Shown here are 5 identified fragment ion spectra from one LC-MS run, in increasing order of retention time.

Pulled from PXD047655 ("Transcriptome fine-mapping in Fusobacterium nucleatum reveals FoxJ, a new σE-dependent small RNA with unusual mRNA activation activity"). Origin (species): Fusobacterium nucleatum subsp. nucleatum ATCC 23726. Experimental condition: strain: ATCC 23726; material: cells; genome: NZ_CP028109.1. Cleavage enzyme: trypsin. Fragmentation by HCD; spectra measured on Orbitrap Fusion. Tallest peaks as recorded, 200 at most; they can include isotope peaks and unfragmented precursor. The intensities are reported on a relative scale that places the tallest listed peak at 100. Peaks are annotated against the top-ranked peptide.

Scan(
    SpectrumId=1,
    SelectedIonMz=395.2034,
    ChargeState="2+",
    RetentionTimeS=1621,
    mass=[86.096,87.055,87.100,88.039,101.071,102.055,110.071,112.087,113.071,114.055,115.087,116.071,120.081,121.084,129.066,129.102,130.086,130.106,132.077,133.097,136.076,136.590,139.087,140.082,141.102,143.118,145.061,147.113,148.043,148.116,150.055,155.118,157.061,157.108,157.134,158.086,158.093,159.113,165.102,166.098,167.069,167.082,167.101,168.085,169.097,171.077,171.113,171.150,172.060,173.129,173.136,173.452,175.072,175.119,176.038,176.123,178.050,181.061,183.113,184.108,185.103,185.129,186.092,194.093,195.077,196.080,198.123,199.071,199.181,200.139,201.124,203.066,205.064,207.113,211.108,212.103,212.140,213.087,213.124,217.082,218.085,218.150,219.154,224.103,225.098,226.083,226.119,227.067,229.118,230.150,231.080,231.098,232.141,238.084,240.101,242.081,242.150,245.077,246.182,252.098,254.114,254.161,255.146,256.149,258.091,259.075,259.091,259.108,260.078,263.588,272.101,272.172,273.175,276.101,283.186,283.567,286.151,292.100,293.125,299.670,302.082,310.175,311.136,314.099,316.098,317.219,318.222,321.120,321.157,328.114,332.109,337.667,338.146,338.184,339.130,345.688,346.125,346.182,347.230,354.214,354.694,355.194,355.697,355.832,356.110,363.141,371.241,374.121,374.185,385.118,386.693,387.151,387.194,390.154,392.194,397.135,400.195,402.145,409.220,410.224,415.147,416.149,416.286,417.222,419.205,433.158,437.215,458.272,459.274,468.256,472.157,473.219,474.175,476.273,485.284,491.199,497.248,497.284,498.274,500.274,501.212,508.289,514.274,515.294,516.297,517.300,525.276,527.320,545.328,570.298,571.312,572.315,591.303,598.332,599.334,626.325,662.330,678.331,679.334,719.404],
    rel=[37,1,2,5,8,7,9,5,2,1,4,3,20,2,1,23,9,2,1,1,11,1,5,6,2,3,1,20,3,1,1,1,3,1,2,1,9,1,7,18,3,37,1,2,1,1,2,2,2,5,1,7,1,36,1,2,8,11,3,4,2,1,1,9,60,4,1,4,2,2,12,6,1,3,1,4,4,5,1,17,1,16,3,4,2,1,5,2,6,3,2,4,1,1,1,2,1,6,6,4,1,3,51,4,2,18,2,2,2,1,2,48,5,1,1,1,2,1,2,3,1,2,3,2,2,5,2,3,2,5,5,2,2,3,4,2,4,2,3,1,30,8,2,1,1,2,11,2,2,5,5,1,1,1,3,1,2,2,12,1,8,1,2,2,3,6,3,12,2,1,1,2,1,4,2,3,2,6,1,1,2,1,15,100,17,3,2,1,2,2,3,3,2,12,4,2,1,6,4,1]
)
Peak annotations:
147.11,y(1) +K
218.15,y(2) +A
317.22,y(3) +V
416.29,y(4) +V
545.33,y(5) +E
245.08,b(2) +DE
374.12,b(3) +E
129.10,y(1)-H2O
130.09,y(1)-NH3
200.14,y(2)-H2O
201.12,y(2)-NH3
527.32,y(5)-H2O
227.07,b(2)-H2O
356.11,b(3)-H2O
88.04,a(1)
217.08,a(2)
346.13,a(3)
386.69,precursor-NH3²⁺
102.06,Imm-E
130.11,y(1)-H2O 13C
148.12,y(1) 13C
218.09,a(2) 13C
219.15,y(2) 13C
318.22,y(3) 13C
387.19,precursor-NH3²⁺ 13C
Interpretation: DEEVVAK
How sure: 90%
Elemental formula: C33H56N8O14

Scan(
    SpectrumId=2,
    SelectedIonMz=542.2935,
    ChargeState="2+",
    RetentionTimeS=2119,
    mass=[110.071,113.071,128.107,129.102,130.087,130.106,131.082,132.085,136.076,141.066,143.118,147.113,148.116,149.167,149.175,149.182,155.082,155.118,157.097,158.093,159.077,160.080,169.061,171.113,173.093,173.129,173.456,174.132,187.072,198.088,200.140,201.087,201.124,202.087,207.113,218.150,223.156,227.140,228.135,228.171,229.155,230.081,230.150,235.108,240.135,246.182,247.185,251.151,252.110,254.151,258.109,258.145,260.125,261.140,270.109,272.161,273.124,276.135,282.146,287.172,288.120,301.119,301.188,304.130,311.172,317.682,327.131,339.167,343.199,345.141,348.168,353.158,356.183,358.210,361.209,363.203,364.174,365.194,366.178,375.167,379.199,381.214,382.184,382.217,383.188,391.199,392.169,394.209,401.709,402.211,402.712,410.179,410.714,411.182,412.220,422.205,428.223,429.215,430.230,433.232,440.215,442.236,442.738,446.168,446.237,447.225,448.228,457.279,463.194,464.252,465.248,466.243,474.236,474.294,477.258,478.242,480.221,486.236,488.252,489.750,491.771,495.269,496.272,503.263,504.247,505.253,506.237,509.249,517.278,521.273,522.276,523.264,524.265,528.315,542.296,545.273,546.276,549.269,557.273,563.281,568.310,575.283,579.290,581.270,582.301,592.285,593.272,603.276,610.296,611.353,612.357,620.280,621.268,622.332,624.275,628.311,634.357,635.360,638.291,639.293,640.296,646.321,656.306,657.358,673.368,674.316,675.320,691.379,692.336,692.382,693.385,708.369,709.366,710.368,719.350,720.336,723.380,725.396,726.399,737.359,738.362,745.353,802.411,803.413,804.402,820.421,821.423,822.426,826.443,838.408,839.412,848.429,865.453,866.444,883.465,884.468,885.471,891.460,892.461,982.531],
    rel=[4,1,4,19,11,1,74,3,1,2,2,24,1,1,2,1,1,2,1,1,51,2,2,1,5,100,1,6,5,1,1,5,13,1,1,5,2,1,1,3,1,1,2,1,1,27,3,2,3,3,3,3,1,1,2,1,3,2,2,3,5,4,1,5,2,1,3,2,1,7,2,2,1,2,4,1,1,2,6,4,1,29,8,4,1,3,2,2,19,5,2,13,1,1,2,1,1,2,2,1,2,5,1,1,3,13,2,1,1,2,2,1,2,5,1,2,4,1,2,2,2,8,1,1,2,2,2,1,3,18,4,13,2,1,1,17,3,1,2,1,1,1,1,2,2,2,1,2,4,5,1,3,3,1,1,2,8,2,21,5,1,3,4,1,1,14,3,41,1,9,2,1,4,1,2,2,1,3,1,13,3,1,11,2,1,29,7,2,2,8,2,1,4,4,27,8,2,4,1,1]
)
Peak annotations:
147.11,y(1) +K
246.18,y(2) +V
361.21,y(3) +D
474.29,y(4) +I
611.35,y(5) +H
725.40,y(6) +N
363.20,y(6)²⁺
826.44,y(7) +T
883.47,y(8) +G
442.24,y(8)²⁺
982.53,y(9) +V
491.77,y(9)²⁺
201.12,b(2) +TV
258.15,b(3) +G
610.30,b(6) +TNH
723.38,b(7) +I
838.41,b(8) +D
129.10,y(1)-H2O
130.09,y(1)-NH3
228.17,y(2)-H2O
229.16,y(2)-NH3
343.20,y(3)-H2O
708.37,y(6)-NH3
865.45,y(8)-H2O
866.44,y(8)-NH3
433.23,y(8)-H2O²⁺
240.14,b(3)-H2O
592.29,b(6)-H2O
593.27,b(6)-NH3
173.13,a(2)
230.15,a(3)
582.30,a(6)
542.30,precursor²⁺
353.16,int TNH
365.19,int NHI
366.18,int HID
410.18,int GTNH
465.25,int HIDV
466.24,int TNHI
480.22,int NHID
110.07,Imm-H
130.11,y(1)-H2O 13C
148.12,y(1) 13C
174.13,a(2) 13C
247.19,y(2) 13C
411.18,int GTNH 13C
442.74,y(8)²⁺ 13C
612.36,y(5) 13C
726.40,y(6) 13C
839.41,b(8) 13C
884.47,y(8) 13C
885.47,y(8) 13C2
Interpretation: TVGTNHIDVK
How sure: 99%
Elemental formula: C46H78N14O16

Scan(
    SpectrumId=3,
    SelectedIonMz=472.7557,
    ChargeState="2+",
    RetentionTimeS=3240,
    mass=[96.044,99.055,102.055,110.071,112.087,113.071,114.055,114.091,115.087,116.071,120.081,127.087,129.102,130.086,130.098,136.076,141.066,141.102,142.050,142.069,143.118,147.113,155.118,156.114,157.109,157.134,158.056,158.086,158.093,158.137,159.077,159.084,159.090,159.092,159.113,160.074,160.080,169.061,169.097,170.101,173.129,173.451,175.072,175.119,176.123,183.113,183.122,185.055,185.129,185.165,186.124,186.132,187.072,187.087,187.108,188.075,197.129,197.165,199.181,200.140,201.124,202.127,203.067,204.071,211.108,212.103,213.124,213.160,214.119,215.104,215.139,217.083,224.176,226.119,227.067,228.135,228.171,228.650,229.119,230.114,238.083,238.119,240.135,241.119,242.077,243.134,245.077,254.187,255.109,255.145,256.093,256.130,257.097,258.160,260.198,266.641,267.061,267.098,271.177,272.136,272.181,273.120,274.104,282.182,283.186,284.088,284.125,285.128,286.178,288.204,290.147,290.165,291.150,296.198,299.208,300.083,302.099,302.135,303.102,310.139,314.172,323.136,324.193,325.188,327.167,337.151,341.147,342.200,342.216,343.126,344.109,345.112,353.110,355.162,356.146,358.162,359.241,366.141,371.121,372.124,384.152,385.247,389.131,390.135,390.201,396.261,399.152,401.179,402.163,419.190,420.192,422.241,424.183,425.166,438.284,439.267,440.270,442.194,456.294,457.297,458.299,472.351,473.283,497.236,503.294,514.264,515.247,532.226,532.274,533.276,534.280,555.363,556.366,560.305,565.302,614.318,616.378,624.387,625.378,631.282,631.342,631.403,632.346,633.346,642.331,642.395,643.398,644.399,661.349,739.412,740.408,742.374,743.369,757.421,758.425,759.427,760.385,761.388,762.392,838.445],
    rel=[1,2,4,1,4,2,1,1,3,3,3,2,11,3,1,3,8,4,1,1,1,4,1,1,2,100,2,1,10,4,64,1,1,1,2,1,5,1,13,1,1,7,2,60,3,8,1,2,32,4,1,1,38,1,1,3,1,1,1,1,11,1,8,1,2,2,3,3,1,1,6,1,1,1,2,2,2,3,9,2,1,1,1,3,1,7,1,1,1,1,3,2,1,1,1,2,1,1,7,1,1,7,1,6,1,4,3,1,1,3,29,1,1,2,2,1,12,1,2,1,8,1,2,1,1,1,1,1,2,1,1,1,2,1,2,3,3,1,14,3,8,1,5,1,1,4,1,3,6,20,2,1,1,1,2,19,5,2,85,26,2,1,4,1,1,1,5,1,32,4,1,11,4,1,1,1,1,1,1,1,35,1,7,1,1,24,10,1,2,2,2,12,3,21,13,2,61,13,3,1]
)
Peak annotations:
175.12,y(1) +R
290.15,y(2) +D
419.19,y(3) +E
532.27,y(4) +I
266.64,y(4)²⁺
631.34,y(5) +V
760.39,y(6) +E
185.13,b(2) +AI
314.17,b(3) +E
157.11,y(1)-H2O
158.09,y(1)-NH3
272.14,y(2)-H2O
273.12,y(2)-NH3
401.18,y(3)-H2O
402.16,y(3)-NH3
514.26,y(4)-H2O
515.25,y(4)-NH3
614.32,y(5)-NH3
742.37,y(6)-H2O
157.13,a(2)
286.18,a(3)
185.17,int VI-CO
201.12,int EV-CO
211.11,int EV-H2O
213.16,int VI
215.14,int IE-CO
217.08,int ED-CO
227.07,int ED-H2O
229.12,int EV
243.13,int IE
245.08,int ED
324.19,int IEV-H2O
342.20,int IEV
358.16,int IED
102.06,Imm-E
112.09,Imm-R-NH3
176.12,y(1) 13C
186.13,b(2) 13C
202.13,int EV-CO 13C
291.15,y(2) 13C
420.19,y(3) 13C
533.28,y(4) 13C
534.28,y(4) 13C2
632.35,y(5) 13C
633.35,y(5) 13C2
761.39,y(6) 13C
762.39,y(6) 13C2
Interpretation: AIEVIEDR
How sure: 99%
Elemental formula: C40H69N11O15
Probably co-isolated: DADSVPALR [z=2] - b(2) 187.07, y(2) 288.20, b(3) 302.10, y(3) 359.24, b(4) 389.13, y(4) 456.29, y(5) 555.36, y(6) 642.40, y(7) 757.42

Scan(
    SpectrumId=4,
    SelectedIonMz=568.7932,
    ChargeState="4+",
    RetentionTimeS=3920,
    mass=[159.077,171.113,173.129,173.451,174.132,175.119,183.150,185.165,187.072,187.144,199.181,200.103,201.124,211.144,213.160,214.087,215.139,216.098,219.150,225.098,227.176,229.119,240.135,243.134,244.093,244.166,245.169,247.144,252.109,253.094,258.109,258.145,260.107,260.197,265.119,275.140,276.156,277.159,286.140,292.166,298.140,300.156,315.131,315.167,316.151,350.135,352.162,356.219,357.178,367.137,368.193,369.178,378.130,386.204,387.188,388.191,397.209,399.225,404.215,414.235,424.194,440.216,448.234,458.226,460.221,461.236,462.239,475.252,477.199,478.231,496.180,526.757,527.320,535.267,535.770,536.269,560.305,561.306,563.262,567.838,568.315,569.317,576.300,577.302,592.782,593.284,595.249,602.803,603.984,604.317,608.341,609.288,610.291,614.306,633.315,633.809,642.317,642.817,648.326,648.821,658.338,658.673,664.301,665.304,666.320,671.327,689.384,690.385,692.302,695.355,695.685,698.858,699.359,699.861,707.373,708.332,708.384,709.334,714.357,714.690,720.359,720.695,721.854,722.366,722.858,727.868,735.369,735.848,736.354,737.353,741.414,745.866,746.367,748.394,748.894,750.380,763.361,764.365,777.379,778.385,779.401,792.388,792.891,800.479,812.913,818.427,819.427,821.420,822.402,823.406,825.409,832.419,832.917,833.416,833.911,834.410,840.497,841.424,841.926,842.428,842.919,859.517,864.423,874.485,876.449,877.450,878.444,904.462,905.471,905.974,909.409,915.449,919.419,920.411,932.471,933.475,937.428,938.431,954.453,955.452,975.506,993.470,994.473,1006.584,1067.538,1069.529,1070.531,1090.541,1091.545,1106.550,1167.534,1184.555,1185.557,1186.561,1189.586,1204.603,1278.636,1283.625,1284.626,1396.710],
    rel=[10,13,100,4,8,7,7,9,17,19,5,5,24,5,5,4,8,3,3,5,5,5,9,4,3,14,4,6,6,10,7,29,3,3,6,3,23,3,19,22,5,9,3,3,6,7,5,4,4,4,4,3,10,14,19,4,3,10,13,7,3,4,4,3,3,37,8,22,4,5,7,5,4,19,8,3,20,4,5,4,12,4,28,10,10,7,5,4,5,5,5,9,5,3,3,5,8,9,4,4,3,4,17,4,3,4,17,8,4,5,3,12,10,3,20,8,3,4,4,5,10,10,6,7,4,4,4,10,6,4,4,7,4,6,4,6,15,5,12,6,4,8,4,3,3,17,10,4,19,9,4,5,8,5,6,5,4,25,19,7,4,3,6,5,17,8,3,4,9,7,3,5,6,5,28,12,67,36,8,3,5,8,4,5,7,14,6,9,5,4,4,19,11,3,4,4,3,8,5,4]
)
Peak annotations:
276.16,y(2) +EK
404.22,y(3) +Q
475.25,y(4) +A
576.30,y(5) +T
689.38,y(6) +L
818.43,y(7) +E
932.47,y(8) +N
1069.53,y(9) +H
535.27,y(9)²⁺
357.18,y(9)³⁺
1184.56,y(10) +D
592.78,y(10)²⁺
1283.63,y(11) +V
642.32,y(11)²⁺
1396.71,y(12) +L
698.86,y(12)²⁺
748.39,y(13)²⁺ +V
812.91,y(14)²⁺ +E
841.42,y(15)²⁺ +G
905.47,y(16)²⁺ +K
603.98,y(16)³⁺
658.34,y(17)³⁺ +Y
720.36,y(19)³⁺ +GE
171.11,b(2) +LG
300.16,b(3) +E
777.38,b(7)
876.45,b(8) +V
727.87,b(13)²⁺
792.39,b(14)²⁺ +E
258.15,y(2)-H2O
386.20,y(3)-H2O
387.19,y(3)-NH3
458.23,y(4)-NH3
915.45,y(8)-NH3
526.76,y(9)-NH3²⁺
1167.53,y(10)-NH3
633.32,y(11)-H2O²⁺
633.81,y(11)-NH3²⁺
832.42,y(15)-H2O²⁺
832.92,y(15)-NH3²⁺
286.14,int GEV
315.17,int KGE
350.14,int GEY
352.16,int VDH
367.14,int DHN
399.23,int GEVL
414.24,int KGEV
478.23,int GEYK
496.18,int DHNE
277.16,y(2) 13C
388.19,y(3)-NH3 13C
535.77,y(9)²⁺ 13C
536.27,y(9)²⁺ 13C2
577.30,y(5) 13C
593.28,y(10)²⁺ 13C
604.32,y(16)³⁺ 13C
642.82,y(11)²⁺ 13C
658.67,y(17)³⁺ 13C
690.39,y(6) 13C
699.36,y(12)²⁺ 13C
699.86,y(12)²⁺ 13C2
720.70,y(19)³⁺ 13C
748.89,y(13)²⁺ 13C
778.39,b(7) 13C
792.89,b(14)²⁺ 13C
819.43,y(7) 13C
833.42,y(15)-NH3²⁺ 13C
833.91,y(15)-NH3²⁺ 13C2
834.41,y(15)-NH3²⁺ 13C3
841.93,y(15)²⁺ 13C
842.43,y(15)²⁺ 13C2
877.45,b(8) 13C
905.97,y(16)²⁺ 13C
933.48,y(8) 13C
1070.53,y(9) 13C
1185.56,y(10) 13C
1186.56,y(10) 13C2
1284.63,y(11) 13C
Interpretation: LGEYKGEVLVDHNELTAQEK
How sure: 99%
Elemental formula: C99H158N26O35

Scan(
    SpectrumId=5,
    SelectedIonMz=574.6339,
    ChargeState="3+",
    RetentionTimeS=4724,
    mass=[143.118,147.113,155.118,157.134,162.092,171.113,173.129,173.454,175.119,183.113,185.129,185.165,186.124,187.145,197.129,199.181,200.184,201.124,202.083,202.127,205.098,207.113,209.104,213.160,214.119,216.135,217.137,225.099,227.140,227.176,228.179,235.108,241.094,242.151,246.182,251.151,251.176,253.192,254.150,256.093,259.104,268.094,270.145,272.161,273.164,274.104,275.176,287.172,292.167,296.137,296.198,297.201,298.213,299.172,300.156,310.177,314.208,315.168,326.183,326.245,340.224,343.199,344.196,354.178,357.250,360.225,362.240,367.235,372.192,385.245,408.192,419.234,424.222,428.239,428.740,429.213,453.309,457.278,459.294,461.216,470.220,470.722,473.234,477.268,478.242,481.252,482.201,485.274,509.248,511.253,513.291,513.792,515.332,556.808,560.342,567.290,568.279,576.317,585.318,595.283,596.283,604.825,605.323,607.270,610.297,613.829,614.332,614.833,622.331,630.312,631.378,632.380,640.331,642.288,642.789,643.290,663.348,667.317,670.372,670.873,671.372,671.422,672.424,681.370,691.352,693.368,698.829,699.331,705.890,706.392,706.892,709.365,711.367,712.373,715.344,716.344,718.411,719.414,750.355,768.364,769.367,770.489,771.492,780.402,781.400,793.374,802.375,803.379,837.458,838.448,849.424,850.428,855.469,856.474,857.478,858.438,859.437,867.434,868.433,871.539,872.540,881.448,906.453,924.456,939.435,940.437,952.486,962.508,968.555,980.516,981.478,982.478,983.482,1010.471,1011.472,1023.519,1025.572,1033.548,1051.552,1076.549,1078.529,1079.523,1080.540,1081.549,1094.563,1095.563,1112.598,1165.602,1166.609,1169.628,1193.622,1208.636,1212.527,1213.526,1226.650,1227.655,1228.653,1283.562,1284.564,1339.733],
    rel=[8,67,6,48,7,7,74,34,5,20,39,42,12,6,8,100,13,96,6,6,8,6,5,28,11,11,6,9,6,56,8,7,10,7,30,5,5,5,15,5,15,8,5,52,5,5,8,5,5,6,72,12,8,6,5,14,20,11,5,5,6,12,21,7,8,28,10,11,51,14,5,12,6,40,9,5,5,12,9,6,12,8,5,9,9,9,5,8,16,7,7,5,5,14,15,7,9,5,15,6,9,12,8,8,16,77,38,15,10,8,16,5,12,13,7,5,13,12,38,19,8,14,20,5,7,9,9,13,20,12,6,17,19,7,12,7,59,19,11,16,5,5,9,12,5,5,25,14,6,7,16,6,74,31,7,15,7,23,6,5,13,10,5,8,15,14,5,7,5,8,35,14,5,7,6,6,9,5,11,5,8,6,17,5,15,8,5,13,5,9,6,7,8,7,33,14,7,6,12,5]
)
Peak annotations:
147.11,y(1) +K
310.18,y(2) +Y
424.22,y(3) +N
511.25,y(4) +S
568.28,y(5) +G
715.34,y(6) +F
802.38,y(7) +S
939.44,y(8) +H
470.22,y(8)²⁺
1010.47,y(9) +A
1212.53,y(11) +DS
1283.56,y(12) +A
642.29,y(12)²⁺
698.83,y(13)²⁺ +L
227.18,b(2) +IL
326.25,b(3) +V
292.17,y(2)-H2O
461.22,y(8)-H2O²⁺
199.18,a(2)
200.18,a(2) 13C
228.18,b(2) 13C
470.72,y(8)²⁺ 13C
642.79,y(12)²⁺ 13C
643.29,y(12)²⁺ 13C2
699.33,y(13)²⁺ 13C
716.34,y(6) 13C
803.38,y(7) 13C
940.44,y(8) 13C
1011.47,y(9) 13C
1213.53,y(11) 13C
Interpretation: ILVLADSAHSFGSNYK
How sure: 99%
Elemental formula: C78H120N20O24
Probably co-isolated: LSLALGGSGIHSATVNVK [z=3] - b(2) 201.12, y(2) 246.18, b(3) 314.21, y(3) 360.23, b(4) 385.25, y(4) 459.29, y(5) 560.34, y(6) 631.38, y(7) 718.41, y(8) 855.47, y(9) 968.56, y(10) 1025.57, y(12) 1169.63, y(13) 1226.65, y(14) 1339.73